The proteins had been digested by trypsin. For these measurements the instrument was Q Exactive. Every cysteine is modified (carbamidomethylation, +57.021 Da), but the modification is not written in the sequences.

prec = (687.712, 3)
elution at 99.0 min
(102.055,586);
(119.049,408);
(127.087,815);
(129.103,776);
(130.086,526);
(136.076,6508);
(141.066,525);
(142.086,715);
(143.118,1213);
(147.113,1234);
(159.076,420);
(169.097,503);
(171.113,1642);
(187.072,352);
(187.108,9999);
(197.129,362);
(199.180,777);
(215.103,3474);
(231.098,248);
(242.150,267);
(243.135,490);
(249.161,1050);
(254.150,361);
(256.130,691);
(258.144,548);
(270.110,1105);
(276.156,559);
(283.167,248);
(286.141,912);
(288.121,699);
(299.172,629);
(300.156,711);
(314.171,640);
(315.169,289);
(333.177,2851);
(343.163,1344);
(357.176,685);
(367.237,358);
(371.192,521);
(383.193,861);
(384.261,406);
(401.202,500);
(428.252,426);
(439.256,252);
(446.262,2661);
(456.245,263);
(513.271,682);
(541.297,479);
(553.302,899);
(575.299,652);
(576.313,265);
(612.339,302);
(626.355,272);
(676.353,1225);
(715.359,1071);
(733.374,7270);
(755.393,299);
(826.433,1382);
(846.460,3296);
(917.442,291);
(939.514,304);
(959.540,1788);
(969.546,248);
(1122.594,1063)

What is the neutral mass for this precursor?
The value is 2060.114 Da, the product of (m/z − 1.00728) and 3.

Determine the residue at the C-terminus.
Lysine [K].

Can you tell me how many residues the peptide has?
20 residues.

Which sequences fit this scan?
DVAGLGIEALYLIGTELGEK [99%]

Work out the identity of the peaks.
y1 = 147.113, y2 = 276.156, y3 = 333.177, y4 = 446.262, y5 = 575.299, y6 = 676.353, y7 = 733.374, y8 = 846.460, y9 = 959.540, y10 = 1122.594, b2 = 215.103, b3 = 286.141, b4 = 343.163, b5 = 456.245, b6 = 513.271, b7 = 626.355, b8 = 755.393, b9 = 826.433, b10 = 939.514, y1-H2O = 129.103, y1-NH3 = 130.086, y3-H2O = 315.169, y4-H2O = 428.252, y7-H2O = 715.359, a2 = 187.108, a3 = 258.144, int. GT-H2O = 141.066, int. VA-CO = 143.118, int. GT = 159.076, int. VA = 171.113, int. GE = 187.072, int. TE = 231.098, int. AGL = 242.150, int. IE = 243.135, int. GTE-H2O = 270.110, int. GTE = 288.121, int. AGLG = 299.172, int. GIE = 300.156, int. IEA = 314.171, int. GIEA = 371.192, int. IGTE = 401.202, imm. E = 102.055, imm. Y = 136.076

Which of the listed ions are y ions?
y1, y2, y3, y4, y5, y6, y7, y8, y9 and y10.

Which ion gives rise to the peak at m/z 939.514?
m/z 939.514 is assigned as b10, that is, the first 10 residues (DVAGLGIEAL), charge 1+.

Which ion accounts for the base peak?
m/z 187.108 is assigned as a2, that is, the first 2 residues (DV), charge 1+, minus CO.